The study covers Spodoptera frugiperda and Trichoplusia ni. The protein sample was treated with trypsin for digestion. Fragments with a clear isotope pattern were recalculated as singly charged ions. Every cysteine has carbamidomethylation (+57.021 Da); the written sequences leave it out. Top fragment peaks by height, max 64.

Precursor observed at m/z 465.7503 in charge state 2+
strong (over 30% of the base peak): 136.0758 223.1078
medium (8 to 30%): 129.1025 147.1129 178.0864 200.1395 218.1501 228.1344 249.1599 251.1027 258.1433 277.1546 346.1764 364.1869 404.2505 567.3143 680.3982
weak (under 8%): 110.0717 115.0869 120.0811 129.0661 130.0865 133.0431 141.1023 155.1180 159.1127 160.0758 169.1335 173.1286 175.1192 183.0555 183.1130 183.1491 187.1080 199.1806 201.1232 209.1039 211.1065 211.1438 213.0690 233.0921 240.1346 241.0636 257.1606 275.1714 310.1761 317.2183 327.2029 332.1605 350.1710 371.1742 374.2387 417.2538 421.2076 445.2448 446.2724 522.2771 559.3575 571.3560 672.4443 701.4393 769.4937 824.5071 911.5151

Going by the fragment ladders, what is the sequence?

Precursor (2+) at m/z 465.7503: neutral mass 929.486 Da.

Here is the y series, read from the C-terminus and starting from water plus a proton (19.018):
y1 147.1129: +128.0951 = K
y2 218.1501: +71.0372 = A
y3 317.2183: +99.0682 = V
y4 404.2505: +87.0322 = S
y5 567.3143: +163.0638 = Y
y6 680.3982: +113.0839 = L/I
From the last y ion to the whole peptide (MH+): 250.10 = a gap, perhaps S + Y

We read the b series from the N-terminus, starting from a proton (1.007):
b2 251.1027: +250.0954 = a gap, perhaps S + Y
b3 364.1869: +113.0842 = L/I

So far the sequence reads [250.0954 Da]LYSVAK, with masses in place of the unread parts. Mass does not tell L from I, so L stands for either.

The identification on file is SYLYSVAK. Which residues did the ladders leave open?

250.0954: SY, 250.095 by calculation
Total: 929.486 Da calculated, 929.486 Da from the precursor.

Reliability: 99%
Fragment matches: y1-H2O 129.1025, y1-NH3 130.0865, immonium Y 136.0758, y1 147.1129, int(SV-CO) 159.1127, int(SV) 187.1080, y2-H2O 200.1395, y2-NH3 201.1232, y2 218.1501, a2 223.1078, b2-H2O 233.0921, int(SVA-H2O) 240.1346, int(YL-CO) 249.1599, b2 251.1027, int(SVA) 258.1433, int(YL) 277.1546, y3 317.2183, int(YSV-H2O) 332.1605, b3-H2O 346.1764, int(YSV) 350.1710, b3 364.1869, y4 404.2505, int(YSVA) 421.2076, y5 567.3143, y6 680.3982